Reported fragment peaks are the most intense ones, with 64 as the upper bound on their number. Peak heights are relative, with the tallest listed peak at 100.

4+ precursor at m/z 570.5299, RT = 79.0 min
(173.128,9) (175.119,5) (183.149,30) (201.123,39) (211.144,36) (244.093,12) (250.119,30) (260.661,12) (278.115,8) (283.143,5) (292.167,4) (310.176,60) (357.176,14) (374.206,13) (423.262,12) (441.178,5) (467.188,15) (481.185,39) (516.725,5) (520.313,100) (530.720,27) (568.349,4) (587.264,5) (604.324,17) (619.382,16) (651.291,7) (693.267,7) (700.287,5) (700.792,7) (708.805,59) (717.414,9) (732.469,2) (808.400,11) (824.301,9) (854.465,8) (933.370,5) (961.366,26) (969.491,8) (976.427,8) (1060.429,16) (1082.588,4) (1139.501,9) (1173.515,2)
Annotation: 310.176 = y2+ +YK | 423.262 = y3+ +L | 520.313 = y4+ +P | 260.661 = y4++ | 619.382 = y5+ +V | 732.469 = y6+ +L | 278.115 = b2+ +NY | 441.178 = b3+ +Y | 693.267 = b5+ +HD | 824.301 = b6+ +M | 961.366 = b7+ +H | 481.185 = b7++ | 1060.429 = b8+ +V | 530.720 = b8++ | 1173.515 = b9+ +I | 587.264 = b9++ | 651.291 = b10++ +Q | 708.805 = b11++ +D | 292.167 = y2-H2O+ | 700.287 = b11-NH3++ | 250.119 = a2+ | 933.370 = a7+ | 183.149 = PL-CO internal | 211.144 = PL internal | 244.093 = QD internal | 357.176 = IQD internal | 374.206 = PLY internal | 700.792 = b11-NH3++ isotope
Best hit: NYYHDMHVIQDMLVPLYK
Chance of being right: 0.99
Mods: none
Explained intensity: 79%
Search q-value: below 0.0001
Source protein: Delta(24)-sterol reductase (DIM, Q39085)
Location: 384-401
Precursor neutral mass: 2278.090 Da
Residues the ladder does not order: N1-Y2, H4-D5, Y17-K18

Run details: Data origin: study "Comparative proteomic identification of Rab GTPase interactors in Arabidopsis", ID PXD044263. Source organism: Arabidopsis thaliana. Sample details: strain: Col-0; material: roots; treatment: naphthyl acetic acid; dose: 5 µM; time: 3 days after treatment (17 days growth); medium: 0.3x Murashige and Skoog, 1% sucrose, liquid; extract: anti-GFP co-immunoprecipitation of crosslinked microsomes. Protease used: trypsin. Data were collected on Q Exactive.